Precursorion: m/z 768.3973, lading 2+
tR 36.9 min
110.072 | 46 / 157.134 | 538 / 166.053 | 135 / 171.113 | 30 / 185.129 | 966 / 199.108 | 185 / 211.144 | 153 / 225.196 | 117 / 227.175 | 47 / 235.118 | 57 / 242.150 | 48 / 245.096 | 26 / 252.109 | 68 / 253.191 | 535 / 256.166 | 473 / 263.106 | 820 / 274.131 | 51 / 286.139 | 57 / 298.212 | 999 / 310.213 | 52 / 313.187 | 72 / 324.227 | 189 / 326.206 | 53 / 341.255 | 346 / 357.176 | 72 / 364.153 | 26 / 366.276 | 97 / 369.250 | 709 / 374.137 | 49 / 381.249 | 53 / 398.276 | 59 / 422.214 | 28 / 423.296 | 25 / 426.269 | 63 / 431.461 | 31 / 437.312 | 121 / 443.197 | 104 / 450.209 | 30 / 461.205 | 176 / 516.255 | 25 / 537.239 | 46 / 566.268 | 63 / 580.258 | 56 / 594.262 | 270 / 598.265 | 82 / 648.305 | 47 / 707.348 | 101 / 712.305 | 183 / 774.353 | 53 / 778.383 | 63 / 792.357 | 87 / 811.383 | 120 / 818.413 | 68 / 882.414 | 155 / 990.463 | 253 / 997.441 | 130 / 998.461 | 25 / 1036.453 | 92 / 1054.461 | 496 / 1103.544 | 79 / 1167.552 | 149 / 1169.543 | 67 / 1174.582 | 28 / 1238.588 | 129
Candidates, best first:
1. LAIALGDAVNHPTPM[+15.9949] [firm]
Mods: oxidation on M15
Chemical formula: C67H110N18O21S
Explained intensity: 75%
Cleavages seen: 13 of 14
Species: Homo sapiens
Precursor neutral mass: 1534.780 Da
Identified fragments: [(110.072, "imm(H)"), (157.134, "a2"), (166.053, "y1"), (171.113, "internal-LG"), (185.129, "b2"), (199.108, "y2-CH4SO"), (235.118, "internal-HP"), (242.150, "internal-ALG"), (245.096, "y2-H2O"), (252.109, "internal-NH"), (256.166, "internal-AIA"), (263.106, "y2"), (286.139, "internal-LGD"), (298.212, "b3"), (341.255, "a4"), (357.176, "internal-ALGD"), (364.153, "y3"), (369.250, "b4"), (422.214, "internal-AVNH"), (443.197, "y4-H2O"), (450.209, "internal-NHPT"), (461.205, "y4"), (580.258, "y5-H2O"), (598.265, "y5"), (712.305, "y6"), (811.383, "y7"), (818.413, "y8-CH4SO"), (882.414, "y8"), (990.463, "y10-CH4SO"), (997.441, "y9"), (1036.453, "y10-H2O"), (1054.461, "y10"), (1103.544, "y11-CH4SO"), (1167.552, "y11"), (1174.582, "y12-CH4SO"), (1238.588, "y12")]

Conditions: Sample from Homo sapiens. Fragmentation used: HCD.